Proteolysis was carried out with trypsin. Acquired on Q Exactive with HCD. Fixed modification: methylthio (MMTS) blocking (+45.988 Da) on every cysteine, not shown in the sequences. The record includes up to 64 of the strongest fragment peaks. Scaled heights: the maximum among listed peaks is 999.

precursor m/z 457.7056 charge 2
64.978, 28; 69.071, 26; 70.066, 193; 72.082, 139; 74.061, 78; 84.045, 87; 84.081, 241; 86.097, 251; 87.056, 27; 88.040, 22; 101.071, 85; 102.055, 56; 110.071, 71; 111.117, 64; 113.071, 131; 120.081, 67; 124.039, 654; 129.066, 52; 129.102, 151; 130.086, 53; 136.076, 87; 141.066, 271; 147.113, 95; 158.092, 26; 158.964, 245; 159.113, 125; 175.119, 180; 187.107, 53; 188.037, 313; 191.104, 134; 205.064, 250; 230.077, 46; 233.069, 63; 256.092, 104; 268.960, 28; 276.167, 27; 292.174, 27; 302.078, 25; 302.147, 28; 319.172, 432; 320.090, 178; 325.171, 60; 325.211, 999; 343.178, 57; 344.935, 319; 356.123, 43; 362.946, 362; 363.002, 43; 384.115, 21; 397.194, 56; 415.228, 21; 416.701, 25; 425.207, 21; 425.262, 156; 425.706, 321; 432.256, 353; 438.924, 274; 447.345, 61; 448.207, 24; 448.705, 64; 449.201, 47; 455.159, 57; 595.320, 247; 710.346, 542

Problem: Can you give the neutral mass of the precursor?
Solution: Multiplying (m/z − 1.00728) by 2 gives a neutral mass of 913.397 Da.

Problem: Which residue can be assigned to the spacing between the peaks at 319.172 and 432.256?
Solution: The spacing of 113.084 matches leucine or isoleucine (L/I), whose residue mass is 113.084.

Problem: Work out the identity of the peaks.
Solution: 86.097: imm L/I, 88.040: imm D, 136.076: imm Y, 141.066: b2-CH4SO, 158.092: y1-NH3, 175.119: y1, 205.064: b2, 256.092: b3-CH4SO, 302.078: b3-H2O, 302.147: y3-NH3, 319.172: y3, 320.090: b3, 415.228: y4-NH3, 425.706: parent-CH4SO++, 432.256: y4, 449.201: internal DYLG, 595.320: y5, 710.346: y6

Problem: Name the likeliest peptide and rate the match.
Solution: GM[+15.9949]DYLGSR (99%)

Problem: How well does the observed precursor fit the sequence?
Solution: With a calculated m/z of 457.7055, the error comes to +0.3 ppm.

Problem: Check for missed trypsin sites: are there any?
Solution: Missed sites: 0.

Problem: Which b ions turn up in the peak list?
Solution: b2 and b3.

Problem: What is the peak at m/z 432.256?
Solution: The peak at m/z 432.256 is the ion y4, which here means the last 4 residues (LGSR), charge 1+.